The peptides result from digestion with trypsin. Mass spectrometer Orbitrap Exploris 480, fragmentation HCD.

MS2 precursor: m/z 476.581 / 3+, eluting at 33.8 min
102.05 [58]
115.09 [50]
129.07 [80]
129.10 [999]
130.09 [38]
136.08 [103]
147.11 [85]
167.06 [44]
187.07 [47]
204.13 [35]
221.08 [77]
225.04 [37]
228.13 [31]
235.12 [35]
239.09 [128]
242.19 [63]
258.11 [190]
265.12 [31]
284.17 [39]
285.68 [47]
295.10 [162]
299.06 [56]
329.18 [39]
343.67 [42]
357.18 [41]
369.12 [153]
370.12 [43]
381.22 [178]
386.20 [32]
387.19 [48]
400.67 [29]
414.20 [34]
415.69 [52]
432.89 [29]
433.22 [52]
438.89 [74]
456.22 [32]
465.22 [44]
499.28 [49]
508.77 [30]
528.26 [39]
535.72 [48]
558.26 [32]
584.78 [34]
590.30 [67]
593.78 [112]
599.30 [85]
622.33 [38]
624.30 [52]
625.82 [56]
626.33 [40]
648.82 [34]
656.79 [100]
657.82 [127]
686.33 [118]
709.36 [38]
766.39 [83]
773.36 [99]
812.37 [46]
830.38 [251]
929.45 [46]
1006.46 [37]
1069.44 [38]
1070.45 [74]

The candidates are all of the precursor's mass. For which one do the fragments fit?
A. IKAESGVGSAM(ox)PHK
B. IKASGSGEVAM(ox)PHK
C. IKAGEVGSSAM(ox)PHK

Answer: C
b and y ions with a match: 11 for A, 10 for B and 18 for C.

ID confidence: very high
Peak labels:
mz,ion
102.05,immonium E
129.10,y1-18
130.09,y1-17
147.11,y1
242.19,b2
258.11,AGE internal
284.17,y2
343.67,y6(2+)
357.18,AGEV internal
381.22,y3
386.20,KAGE internal
387.19,y7(2+)
415.69,y8(2+)
438.89,y13(3+)
456.22,y9-18(2+)
465.22,y9(2+)
499.28,b5
528.26,y4
558.26,y11(2+)
584.78,y12-18(2+)
593.78,y12(2+)
599.30,y5
622.33,y6-64
648.82,y13-18(2+)
657.82,y13(2+)
686.33,y6
709.36,y7-64
766.39,y8-64
773.36,y7
812.37,y8-18
830.38,y8
929.45,y9